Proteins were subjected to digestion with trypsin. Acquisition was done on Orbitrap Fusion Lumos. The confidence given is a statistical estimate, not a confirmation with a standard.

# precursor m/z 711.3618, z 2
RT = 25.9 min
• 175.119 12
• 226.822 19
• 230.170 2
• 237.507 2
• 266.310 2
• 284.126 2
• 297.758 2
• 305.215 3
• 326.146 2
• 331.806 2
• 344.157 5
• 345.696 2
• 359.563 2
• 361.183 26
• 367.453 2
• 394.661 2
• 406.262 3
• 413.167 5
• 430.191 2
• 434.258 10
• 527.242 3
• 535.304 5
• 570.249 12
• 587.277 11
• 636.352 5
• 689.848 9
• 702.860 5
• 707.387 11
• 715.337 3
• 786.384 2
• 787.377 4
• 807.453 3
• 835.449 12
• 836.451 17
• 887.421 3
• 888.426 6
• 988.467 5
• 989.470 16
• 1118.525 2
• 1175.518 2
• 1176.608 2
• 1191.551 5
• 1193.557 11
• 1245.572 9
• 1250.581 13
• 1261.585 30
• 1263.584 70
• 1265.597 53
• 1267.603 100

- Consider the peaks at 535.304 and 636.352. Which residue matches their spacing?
  Peak-to-peak difference 101.048; matches threonine (T), residue mass 101.048.

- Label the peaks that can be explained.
  175.119 = y1 +R | 361.183 = y3 +GE | 587.277 = y5 +PE | 715.337 = y6 +Q | 887.421 = y8 +TA | 988.467 = y9 +T | 434.258 = b1 +[+304.2071]-E | 535.304 = b2 +T | 636.352 = b3 +T | 707.387 = b4 +A | 835.449 = b5 +Q | 344.157 = y3-NH3 | 570.249 = y5-NH3 | 406.262 = a1 | 807.453 = a5 | 284.126 = PEG internal | 413.167 = PEGE internal | 305.215 = cleaved tag

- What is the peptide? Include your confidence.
  [+304.2071]-ETTAQPEGER (confidence 0.99)